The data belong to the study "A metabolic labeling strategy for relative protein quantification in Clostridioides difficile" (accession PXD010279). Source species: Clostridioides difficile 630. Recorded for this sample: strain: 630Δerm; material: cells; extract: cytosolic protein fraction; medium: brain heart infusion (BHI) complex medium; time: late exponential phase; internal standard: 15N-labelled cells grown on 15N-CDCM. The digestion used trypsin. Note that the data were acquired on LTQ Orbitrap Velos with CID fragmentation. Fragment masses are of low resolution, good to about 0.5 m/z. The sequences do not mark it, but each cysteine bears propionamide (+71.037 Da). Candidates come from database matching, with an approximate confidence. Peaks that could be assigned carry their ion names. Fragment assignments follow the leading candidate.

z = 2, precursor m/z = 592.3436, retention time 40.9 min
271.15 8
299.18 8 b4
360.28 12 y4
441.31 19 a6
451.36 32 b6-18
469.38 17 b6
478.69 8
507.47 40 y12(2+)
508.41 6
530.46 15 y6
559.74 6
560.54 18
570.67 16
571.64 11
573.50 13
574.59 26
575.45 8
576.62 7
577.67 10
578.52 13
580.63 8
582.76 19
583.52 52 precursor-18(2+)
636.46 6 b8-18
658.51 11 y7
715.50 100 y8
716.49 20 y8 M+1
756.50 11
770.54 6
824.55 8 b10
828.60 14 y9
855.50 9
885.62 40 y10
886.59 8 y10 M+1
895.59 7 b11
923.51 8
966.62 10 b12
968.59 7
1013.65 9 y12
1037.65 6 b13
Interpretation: GIGAGIGQGIAAAK
Chance of being right: 99%
Mods: none
Elemental formula: C51H90N16O16
Intensity explained: 67%
Bonds covered: 10 of 13
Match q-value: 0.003
Cleavage: one end was not made by the enzyme